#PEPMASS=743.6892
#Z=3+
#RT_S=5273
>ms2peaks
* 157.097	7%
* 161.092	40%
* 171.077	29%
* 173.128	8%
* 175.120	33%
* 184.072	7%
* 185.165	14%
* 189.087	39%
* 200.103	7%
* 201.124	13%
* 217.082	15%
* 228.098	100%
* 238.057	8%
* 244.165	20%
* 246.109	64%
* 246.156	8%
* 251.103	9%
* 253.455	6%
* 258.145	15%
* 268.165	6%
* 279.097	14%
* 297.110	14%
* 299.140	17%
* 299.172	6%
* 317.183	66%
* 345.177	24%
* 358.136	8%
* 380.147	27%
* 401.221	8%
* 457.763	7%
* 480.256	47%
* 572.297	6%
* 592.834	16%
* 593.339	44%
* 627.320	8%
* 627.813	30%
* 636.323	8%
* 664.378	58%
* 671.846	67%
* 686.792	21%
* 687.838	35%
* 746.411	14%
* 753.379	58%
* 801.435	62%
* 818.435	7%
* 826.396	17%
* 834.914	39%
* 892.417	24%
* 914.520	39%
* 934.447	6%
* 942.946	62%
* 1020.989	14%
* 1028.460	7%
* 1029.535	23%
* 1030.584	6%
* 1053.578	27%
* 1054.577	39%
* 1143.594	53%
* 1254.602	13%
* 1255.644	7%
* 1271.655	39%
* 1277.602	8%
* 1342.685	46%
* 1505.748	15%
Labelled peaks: 157.097: internal GV, 161.092: a(2), 171.077: b(2)-18, 173.128: internal VT-28, 175.120: y(1), 189.087: b(2), 200.103: internal AQ, 201.124: internal VT, 217.082: internal TD, 228.098: b(3)-18, 246.109: b(3), 246.156: y(2), 251.103: internal DY-28, 258.145: internal GVT, 279.097: internal DY, 317.183: a(4), 345.177: b(4), 358.136: internal QND, 380.147: internal TDY, 401.221: y(7)^2, 457.763: y(8)^2, 480.256: y(4), 572.297: y(10)^2, 593.339: y(5), 627.320: y(11)-18^2, 627.813: y(11)-17^2, 636.323: y(11)^2, 664.378: y(6), 671.846: y(12)^2, 753.379: y(13)^2, 801.435: y(7), 826.396: y(14)-17^2, 834.914: y(14)^2, 892.417: y(15)^2, 914.520: y(8), 942.946: y(16)^2, 1020.989: y(18)^2, 1029.535: y(9), 1143.594: y(10), 1271.655: y(11), 1342.685: y(12), 1505.748: y(13)
Putative IDs:
1. TSGVTDYYAQNDLHALYAAR	99%
Share of listed intensity explained: 81%
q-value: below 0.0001
Measured neutral mass: 2228.046 Da

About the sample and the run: Source species: Nematostella vectensis. Digestion of the proteins employed trypsin. Fragmentation: HCD; instrument: Q Exactive.